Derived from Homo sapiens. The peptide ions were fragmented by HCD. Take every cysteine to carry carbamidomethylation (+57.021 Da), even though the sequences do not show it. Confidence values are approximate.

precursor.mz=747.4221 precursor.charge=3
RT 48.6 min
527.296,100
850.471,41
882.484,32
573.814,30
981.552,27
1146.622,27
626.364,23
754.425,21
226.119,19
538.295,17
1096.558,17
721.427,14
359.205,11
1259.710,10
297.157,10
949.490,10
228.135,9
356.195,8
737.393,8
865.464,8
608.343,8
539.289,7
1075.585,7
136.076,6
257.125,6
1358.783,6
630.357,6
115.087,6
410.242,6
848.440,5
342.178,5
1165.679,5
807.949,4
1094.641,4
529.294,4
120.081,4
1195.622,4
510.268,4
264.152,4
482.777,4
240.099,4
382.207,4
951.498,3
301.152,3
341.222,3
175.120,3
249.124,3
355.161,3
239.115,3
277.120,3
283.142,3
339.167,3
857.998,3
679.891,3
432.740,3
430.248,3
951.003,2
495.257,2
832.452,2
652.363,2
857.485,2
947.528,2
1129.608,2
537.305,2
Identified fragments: 175.12 [y1 +R]; 359.21 [y3 +PS]; 430.25 [y4 +A]; 527.30 [y5 +P]; 264.15 [y5^2]; 626.36 [y6 +V]; 754.43 [y7 +Q]; 882.48 [y8 +Q]; 981.55 [y9 +V]; 1094.64 [y10 +I]; 1165.68 [y11 +A]; 537.31 [b5]; 608.34 [b6 +A]; 721.43 [b7 +I]; 850.47 [b8 +E]; 947.53 [b9 +P]; 1075.59 [b10 +Q]; 1146.62 [b11 +A]; 1259.71 [b12 +I]; 1358.78 [b13 +V]; 342.18 [y3-17]; 510.27 [y5-17]; 737.39 [y7-17]; 865.46 [y8-17]; 432.74 [y8-18^2]; 807.95 [y15-18^2]; 226.12 [internal-PQ]; 228.14 [internal-VQ]; 257.13 [internal-QQ]; 297.16 [internal-PQA]; 341.22 [internal-IVQ]; 355.16 [internal-EPQ]; 356.20 [internal-VQQ]; 410.24 [internal-PQAI]; 495.26 [internal-PTPQA]; 539.29 [internal-PQAIE]
Peptide candidates: {"LPTPQAIEPQAIVQQVPAPSR": "fairly high"}
Formula: C100H166N28O30 | Matched intensity: 74% | Taxon: Homo sapiens